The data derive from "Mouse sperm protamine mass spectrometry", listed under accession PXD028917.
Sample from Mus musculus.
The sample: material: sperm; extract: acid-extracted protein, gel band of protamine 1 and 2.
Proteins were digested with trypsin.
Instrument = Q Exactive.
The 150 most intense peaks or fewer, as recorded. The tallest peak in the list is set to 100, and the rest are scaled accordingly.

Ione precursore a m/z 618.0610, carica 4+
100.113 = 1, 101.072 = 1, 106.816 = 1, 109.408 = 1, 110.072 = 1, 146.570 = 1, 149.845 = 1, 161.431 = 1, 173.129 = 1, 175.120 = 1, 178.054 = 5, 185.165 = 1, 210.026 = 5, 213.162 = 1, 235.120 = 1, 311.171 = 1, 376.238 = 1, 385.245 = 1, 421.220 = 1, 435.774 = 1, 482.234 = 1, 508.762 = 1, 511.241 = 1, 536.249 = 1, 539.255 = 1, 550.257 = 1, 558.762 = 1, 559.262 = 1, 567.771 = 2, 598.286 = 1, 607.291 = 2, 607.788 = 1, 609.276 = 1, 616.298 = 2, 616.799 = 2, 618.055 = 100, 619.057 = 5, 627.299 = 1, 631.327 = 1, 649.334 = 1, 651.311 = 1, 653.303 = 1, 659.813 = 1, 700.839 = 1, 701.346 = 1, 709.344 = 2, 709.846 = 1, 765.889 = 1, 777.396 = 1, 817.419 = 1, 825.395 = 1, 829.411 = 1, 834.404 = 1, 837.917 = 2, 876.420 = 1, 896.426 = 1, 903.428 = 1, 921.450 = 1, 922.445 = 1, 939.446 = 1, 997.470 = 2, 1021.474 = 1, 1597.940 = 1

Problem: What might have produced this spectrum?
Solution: ESIHSIQGSIVSPHTAATNGGYSR
Confidence: 0.99

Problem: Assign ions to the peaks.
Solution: y1 (175.12) | y4 (482.23) | y5 (539.26) | y6 (653.30) | y8 (825.40) | y9 (896.43) | y10 (997.47) | y11++ (567.77) | y12++ (616.30) | y13++ (659.81) | y14++ (709.34) | y15++ (765.89) | y17++ (837.92) | b9 (939.45) | y11-H2O++ (558.76) | y11-NH3++ (559.26) | y12-H2O++ (607.29) | y14-NH3++ (700.84) | y17-NH3++ (829.41) | b5-H2O (536.25) | b6-H2O (649.33) | b7-H2O (777.40) | b8-H2O (834.40) | b9-H2O (921.45) | internal-IV-CO (185.17) | internal-IV (213.16) | internal-PH (235.12) | internal-VSPH (421.22) | imm(Q) (101.07) | imm(H) (110.07) | y12-H2O++ iso1 (607.79) | y12++ iso1 (616.80) | y14-NH3++ iso1 (701.35) | y14++ iso1 (709.85)

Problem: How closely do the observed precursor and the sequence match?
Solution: The computed m/z is 618.0584; the error is therefore +4.2 ppm.